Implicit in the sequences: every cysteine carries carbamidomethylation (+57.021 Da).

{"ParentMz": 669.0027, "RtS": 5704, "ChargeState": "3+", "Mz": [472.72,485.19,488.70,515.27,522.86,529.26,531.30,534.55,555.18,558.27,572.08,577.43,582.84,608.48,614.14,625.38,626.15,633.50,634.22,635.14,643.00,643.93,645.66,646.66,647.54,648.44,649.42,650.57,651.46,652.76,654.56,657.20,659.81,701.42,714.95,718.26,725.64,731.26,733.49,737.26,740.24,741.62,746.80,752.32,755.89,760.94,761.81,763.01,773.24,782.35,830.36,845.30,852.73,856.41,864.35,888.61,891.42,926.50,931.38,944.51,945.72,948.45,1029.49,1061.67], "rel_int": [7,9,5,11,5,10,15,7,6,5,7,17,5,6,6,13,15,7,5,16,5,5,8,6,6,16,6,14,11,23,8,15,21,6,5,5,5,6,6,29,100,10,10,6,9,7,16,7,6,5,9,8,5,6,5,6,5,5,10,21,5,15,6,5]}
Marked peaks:
m/z 485.19: y3
m/z 529.26: b10++
m/z 531.30: y8++
m/z 648.44: y4
m/z 649.42: y4 iso1
m/z 845.30: b8
m/z 891.42: y6
m/z 931.38: y7-NH3
m/z 944.51: b9
m/z 948.45: y7
Sequence: TN(deam)ATITELVIGNEYYFR
Confidence in the match: 90%
Modifications: deamidation on N2; Chemical formula: C91H137N21O30; Theoretical neutral mass: 2003.9840 Da; Matched intensity: 17%; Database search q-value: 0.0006; Source protein: Myosin-binding protein C, slow-type (Mybpc1, A0A571BEN1); Protein's organism: Mus musculus; Stretches of unproven order: T1-L8, N12-E13, Y15-R17

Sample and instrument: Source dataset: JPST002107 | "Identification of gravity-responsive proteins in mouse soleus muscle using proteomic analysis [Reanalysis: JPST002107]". The sample was obtained from Mus musculus. The digest was prepared with trypsin. Run on LTQ Orbitrap Elite, fragmented with CID. Expect fragment mass errors of up to 0.5 m/z.